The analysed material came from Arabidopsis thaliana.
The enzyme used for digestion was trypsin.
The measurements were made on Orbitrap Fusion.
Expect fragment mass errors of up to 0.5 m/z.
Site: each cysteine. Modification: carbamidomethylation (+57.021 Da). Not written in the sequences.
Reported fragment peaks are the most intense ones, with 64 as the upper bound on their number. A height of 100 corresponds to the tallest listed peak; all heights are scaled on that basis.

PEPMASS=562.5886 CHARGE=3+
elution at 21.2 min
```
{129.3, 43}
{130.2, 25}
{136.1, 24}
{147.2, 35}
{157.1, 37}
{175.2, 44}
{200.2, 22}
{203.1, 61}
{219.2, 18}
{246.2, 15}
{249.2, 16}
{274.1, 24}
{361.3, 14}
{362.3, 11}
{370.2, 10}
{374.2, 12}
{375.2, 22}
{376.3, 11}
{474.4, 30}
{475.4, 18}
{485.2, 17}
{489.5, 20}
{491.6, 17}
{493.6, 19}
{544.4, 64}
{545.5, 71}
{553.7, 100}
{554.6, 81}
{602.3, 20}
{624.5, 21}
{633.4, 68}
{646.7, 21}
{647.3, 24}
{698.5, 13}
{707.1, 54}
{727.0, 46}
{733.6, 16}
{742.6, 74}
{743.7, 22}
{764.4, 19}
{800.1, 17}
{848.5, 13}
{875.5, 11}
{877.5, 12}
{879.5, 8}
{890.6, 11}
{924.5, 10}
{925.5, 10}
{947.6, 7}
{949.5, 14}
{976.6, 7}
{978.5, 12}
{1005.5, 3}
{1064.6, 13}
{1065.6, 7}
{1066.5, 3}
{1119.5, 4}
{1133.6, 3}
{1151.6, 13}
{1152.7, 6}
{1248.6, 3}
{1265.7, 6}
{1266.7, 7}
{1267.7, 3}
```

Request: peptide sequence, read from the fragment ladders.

The precursor has m/z 562.5886 and charge 3+, which gives a neutral mass of 1684.744 Da.

y ions read from the C-terminal end; the starting point is water plus a proton (19.018):
y1 147.2: +128.2 = K/Q
y2 246.2: +99.0 = V
y3 374.2: +128.0 = K/Q
y4 489.5: +115.3 = D
y(n) 848.5: +359.0 = a gap (residues unknown)
y(n) 949.5: +101.0 = T
y(n) 1064.6: +115.1 = D
y(n) 1151.6: +87.0 = S
y(n) 1265.7: +114.1 = N
Whole peptide (MH+) minus the last y ion: 420.1 = a gap (residues unknown)

b ladder (N-terminus first), start = proton (1.007):
b2 203.1: +202.1 = a gap that may be A + M, or D + S, or T + T (this step gives no order)
b3 274.1: +71.0 = A

The complement of y 1265.7 lies 147.0 from b 274.1: F

Sequence with mass gaps: [202.1 Da]AFNSDT[359.0 Da]D(K/Q)V(K/Q).

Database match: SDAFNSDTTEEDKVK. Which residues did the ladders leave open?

- SD: calculated 202.059, observed 202.1
- TEE: calculated 359.133, observed 359.0
Calculated mass 1684.743 Da; observed 1684.744 Da.

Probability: 99%
Peak identities: 742.6 = y13^2+, 633.4 = y11^2+, 203.1 = b2, 707.1 = y12^2+, 175.2 = a2, 129.3 = y1-18, 147.2 = y1, 274.1 = b3, 624.5 = y11-18^2+, 489.5 = y4, 800.1 = y14^2+, 733.6 = y13-18^2+, 246.2 = y2, 949.5 = y8, 1064.6 = y9, 1151.6 = y10, 848.5 = y7, 374.2 = y3, 1065.6 = y9 13C, 1152.7 = y10 13C, 1265.7 = y11, 1248.6 = y11-17, 1133.6 = y10-18